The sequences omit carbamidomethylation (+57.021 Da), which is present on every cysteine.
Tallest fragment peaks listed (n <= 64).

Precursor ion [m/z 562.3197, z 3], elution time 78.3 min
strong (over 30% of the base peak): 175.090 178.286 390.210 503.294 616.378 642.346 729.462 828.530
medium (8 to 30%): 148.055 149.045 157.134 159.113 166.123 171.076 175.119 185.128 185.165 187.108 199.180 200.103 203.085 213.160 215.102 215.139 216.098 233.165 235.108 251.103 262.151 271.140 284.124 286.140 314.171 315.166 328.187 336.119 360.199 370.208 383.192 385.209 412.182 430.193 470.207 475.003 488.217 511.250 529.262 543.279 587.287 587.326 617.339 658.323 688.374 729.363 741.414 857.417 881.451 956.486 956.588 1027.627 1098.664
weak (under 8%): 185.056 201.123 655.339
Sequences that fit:
1) AMLGDVAAQVLLLQSR: 99%
Modified residues: none; Intensity explained: 59%; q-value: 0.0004; Taxon: Escherichia coli
Interpreted peaks: y1 at 175.119, y2 at 262.151, y3 at 390.210, y4 at 503.294, y5 at 616.378, y6 at 729.462, y7 at 828.530, y8 at 956.588, y9 at 1027.627, y10 at 1098.664, b2 at 203.085, b5 at 488.217, b6 at 587.287, b7 at 658.323, b8 at 729.363, b9 at 857.417, b10 at 956.486, b5-H2O at 470.207, a2 at 175.090, int(VL-CO) at 185.165, int(DV-CO) at 187.108, int(AQ) at 200.103, int(VL) at 213.160, int(DV) at 215.102, int(QS) at 216.098, int(AAQ) at 271.140, int(LGD) at 286.140, int(VAAQ) at 370.208, int(LGDV) at 385.209

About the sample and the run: The sample under study is from Escherichia coli. The sample: run type: fraction series; strain: K12; material: affinity pull-down eluate from cell lysate; genotype: SPA-tagged yacL; treatment: anti-FLAG pull-down, bait YacL; extract: sulfo-SDA crosslinked tryptic peptides, peptide size exclusion fraction; fraction: SEC fraction 09. Digestion was done with trypsin. Spectra from Orbitrap Fusion Lumos.